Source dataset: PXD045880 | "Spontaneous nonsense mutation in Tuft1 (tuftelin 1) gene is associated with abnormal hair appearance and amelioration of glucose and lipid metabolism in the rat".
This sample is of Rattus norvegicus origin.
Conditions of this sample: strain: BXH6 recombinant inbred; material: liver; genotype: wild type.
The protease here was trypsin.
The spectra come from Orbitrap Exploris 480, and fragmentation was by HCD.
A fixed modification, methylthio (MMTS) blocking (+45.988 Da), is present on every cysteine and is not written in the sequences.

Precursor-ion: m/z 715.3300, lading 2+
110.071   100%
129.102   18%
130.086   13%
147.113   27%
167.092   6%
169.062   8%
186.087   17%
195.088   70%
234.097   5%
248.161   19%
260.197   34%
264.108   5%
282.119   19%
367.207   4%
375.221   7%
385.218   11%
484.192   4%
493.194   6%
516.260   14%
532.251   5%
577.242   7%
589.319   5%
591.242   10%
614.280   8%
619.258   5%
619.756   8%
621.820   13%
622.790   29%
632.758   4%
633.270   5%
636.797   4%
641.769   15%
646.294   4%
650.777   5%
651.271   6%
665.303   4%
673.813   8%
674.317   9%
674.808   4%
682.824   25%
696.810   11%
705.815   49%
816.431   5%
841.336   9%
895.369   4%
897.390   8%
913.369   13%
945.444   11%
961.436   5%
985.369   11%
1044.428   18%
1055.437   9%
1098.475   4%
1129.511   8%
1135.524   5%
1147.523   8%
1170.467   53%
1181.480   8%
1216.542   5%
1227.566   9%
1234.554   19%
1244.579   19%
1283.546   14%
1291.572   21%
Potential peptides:
- GQPGDRDDVDDLK 0.95
Monoisotopic mass: 1428.6481 Da
Error: -1.9 ppm
Explained intensity: 33%
Bonds covered: 6 of 12
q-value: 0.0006
Species: Rattus norvegicus
Neutral mass: 1428.645 Da
Order not shown by the fragments: G1-Q2, G4-D8, V9-D10
Peak assignments:
110.071   100% <unassigned>
129.102   18% <y1-H2O>
130.086   13% <y1-NH3>
147.113   27% <y1>
167.092   6% <unassigned>
169.062   8% <b2-NH3>
186.087   17% <b2>
195.088   70% <unassigned>
234.097   5% <unassigned>
248.161   19% <unassigned>
260.197   34% <y2>
264.108   5% <unassigned>
282.119   19% <unassigned>
367.207   4% <unassigned>
375.221   7% <y3>
385.218   11% <unassigned>
484.192   4% <unassigned>
493.194   6% <unassigned>
516.260   14% <unassigned>
532.251   5% <unassigned>
577.242   7% <unassigned>
589.319   5% <y5>
591.242   10% <unassigned>
614.280   8% <y11-NH3++>
619.258   5% <unassigned>
619.756   8% <unassigned>
621.820   13% <unassigned>
622.790   29% <y11++>
632.758   4% <unassigned>
633.270   5% <b12-H2O++>
636.797   4% <unassigned>
641.769   15% <unassigned>
646.294   4% <unassigned>
650.777   5% <unassigned>
651.271   6% <unassigned>
665.303   4% <unassigned>
673.813   8% <unassigned>
674.317   9% <unassigned>
674.808   4% <unassigned>
682.824   25% <unassigned>
696.810   11% <unassigned>
705.815   49% <unassigned>
816.431   5% <unassigned>
841.336   9% <b8>
895.369   4% <unassigned>
897.390   8% <unassigned>
913.369   13% <unassigned>
945.444   11% <unassigned>
961.436   5% <unassigned>
985.369   11% <unassigned>
1044.428   18% <unassigned>
1055.437   9% <b10>
1098.475   4% <unassigned>
1129.511   8% <y10-H2O>
1135.524   5% <unassigned>
1147.523   8% <y10>
1170.467   53% <b11>
1181.480   8% <unassigned>
1216.542   5% <unassigned>
1227.566   9% <unassigned>
1234.554   19% <unassigned>
1244.579   19% <y11>
1283.546   14% <b12>
1291.572   21% <unassigned>